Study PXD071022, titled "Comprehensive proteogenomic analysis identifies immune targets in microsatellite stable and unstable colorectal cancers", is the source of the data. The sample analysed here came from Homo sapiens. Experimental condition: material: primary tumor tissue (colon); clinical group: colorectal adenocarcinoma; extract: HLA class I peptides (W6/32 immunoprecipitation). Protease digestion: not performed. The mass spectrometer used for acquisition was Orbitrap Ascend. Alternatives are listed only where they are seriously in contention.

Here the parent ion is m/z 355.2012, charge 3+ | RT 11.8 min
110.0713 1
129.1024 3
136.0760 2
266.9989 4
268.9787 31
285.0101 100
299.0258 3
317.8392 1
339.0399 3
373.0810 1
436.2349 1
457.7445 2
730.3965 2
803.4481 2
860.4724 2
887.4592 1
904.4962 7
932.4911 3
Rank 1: RKDSSRTTL
Assignment confidence: 90%
Other possibilities: -
PTMs: none
Elemental formula: C42H78N16O16
Calculated monoisotopic mass: 1062.5782 Da
Mass error: +3.4 ppm
Matched intensity: 9%
Bonds covered: 2 of 8
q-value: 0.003
Species: Homo sapiens
Residues whose order the peaks leave open: R1-R6
Ion assignments: 730.3965 is b(6), 932.4911 is b(8), 457.7445 is b(8)-H2O²⁺, 904.4962 is a(8)